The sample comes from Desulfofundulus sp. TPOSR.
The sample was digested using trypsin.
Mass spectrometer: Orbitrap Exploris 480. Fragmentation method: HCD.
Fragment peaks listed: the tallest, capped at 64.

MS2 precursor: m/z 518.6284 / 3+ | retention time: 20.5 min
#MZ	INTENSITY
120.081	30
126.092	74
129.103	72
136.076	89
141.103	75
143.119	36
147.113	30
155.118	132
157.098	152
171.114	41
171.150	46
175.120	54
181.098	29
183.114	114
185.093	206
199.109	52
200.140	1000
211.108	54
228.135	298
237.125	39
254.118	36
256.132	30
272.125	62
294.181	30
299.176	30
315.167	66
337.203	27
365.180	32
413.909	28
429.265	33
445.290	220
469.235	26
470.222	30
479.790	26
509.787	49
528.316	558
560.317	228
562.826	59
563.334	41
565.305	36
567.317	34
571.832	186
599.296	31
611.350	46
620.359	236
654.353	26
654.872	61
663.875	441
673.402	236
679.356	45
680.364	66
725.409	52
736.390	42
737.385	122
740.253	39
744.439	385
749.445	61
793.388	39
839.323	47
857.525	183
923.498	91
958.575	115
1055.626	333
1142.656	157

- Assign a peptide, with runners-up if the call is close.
  1. NISPSPTLAIDARAK (firm)

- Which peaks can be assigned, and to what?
  129.103 (y1-H2O); 147.113 (y1); 157.098 (internal SP-CO); 171.114 (internal PT-CO); 181.098 (internal PT-H2O); 185.093 (internal SP); 199.109 (internal PT); 200.140 (a2); 211.108 (b2-NH3); 228.135 (b2); 272.125 (internal SPS); 315.167 (b3); 337.203 (y6 2+); 413.909 (y12 3+); 429.265 (y8 2+); 445.290 (y4); 479.790 (y9 2+); 528.316 (y10 2+); 560.317 (y5); 562.826 (y11-H2O 2+); 567.317 (internal PSPTLA); 571.832 (y11 2+); 611.350 (y12-H2O 2+); 620.359 (y12 2+); 654.872 (y13-H2O 2+); 663.875 (y13 2+); 673.402 (y6); 744.439 (y7); 857.525 (y8); 958.575 (y9); 1055.626 (y10); 1142.656 (y11)